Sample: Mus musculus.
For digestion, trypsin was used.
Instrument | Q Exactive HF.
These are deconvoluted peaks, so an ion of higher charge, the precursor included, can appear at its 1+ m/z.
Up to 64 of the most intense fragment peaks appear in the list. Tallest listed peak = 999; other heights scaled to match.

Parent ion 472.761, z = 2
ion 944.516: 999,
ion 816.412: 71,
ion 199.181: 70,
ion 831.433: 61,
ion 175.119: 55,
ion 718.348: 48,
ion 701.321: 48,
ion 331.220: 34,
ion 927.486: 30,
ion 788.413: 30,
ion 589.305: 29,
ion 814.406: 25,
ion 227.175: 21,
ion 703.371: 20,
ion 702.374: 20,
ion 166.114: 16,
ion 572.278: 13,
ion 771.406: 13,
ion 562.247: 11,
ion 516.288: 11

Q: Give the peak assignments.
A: y1 +R = 175.119 | y2 +R = 331.220 | y4 +EE = 589.305 | y5 +E = 718.348 | y6 +L = 831.433 | b2 +LL = 227.175 | y4-NH3 = 572.278 | y5-NH3 = 701.321 | y6-NH3 = 814.406 | a2 = 199.181 | parent = 944.516

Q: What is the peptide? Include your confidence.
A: LLEEERR
Assignment confidence: 0.99

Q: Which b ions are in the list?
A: b2.

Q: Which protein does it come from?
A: Protein PRRC2B (Prrc2b, Q7TPM1), residues 890 to 896; the same sequence is also encoded elsewhere (other genes: 1).

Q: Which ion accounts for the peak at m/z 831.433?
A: For m/z 831.433, the assignment is y6: the last 6 residues (LEEERR), charge 1+.